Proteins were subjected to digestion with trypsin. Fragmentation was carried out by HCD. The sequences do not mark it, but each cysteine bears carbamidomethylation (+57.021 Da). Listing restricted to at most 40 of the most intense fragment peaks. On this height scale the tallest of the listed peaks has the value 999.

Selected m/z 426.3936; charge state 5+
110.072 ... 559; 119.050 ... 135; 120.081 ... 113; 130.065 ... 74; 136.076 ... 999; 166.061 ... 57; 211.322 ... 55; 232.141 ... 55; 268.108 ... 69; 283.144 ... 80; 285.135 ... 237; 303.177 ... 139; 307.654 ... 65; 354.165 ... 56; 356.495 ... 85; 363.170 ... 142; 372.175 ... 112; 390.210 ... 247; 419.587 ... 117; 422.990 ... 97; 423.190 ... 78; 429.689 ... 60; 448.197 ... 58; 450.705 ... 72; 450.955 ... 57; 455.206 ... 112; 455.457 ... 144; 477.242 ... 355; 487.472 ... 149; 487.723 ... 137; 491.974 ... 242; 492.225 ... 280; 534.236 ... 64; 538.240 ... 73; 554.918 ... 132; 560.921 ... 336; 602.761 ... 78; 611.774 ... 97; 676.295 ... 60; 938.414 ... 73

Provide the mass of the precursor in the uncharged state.
2126.932 Da, calculated as (m/z − 1.00728) × 5.

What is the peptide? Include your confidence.
YFHHDRLDWDEHSSAGR (confident)

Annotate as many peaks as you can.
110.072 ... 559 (imm(H)); 119.050 ... 135 (none); 120.081 ... 113 (imm(F)); 130.065 ... 74 (none); 136.076 ... 999 (imm(Y)); 166.061 ... 57 (none); 211.322 ... 55 (none); 232.141 ... 55 (y2); 268.108 ... 69 (none); 283.144 ... 80 (a2); 285.135 ... 237 (int. FH); 303.177 ... 139 (y3); 307.654 ... 65 (y6²⁺); 354.165 ... 56 (none); 356.495 ... 85 (none); 363.170 ... 142 (y7-H2O²⁺); 372.175 ... 112 (y7²⁺); 390.210 ... 247 (y4); 419.587 ... 117 (none); 422.990 ... 97 (p-NH3⁵⁺); 423.190 ... 78 (p-NH3⁵⁺ iso1); 429.689 ... 60 (y8²⁺); 448.197 ... 58 (b3); 450.705 ... 72 (none); 450.955 ... 57 (none); 455.206 ... 112 (none); 455.457 ... 144 (none); 477.242 ... 355 (y5); 487.472 ... 149 (none); 487.723 ... 137 (none); 491.974 ... 242 (none); 492.225 ... 280 (none); 534.236 ... 64 (b8-NH3²⁺); 538.240 ... 73 (none); 554.918 ... 132 (none); 560.921 ... 336 (y14³⁺); 602.761 ... 78 (none); 611.774 ... 97 (none); 676.295 ... 60 (none); 938.414 ... 73 (none)

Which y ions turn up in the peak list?
y2, y3, y4, y5, y6, y7, y8 and y14.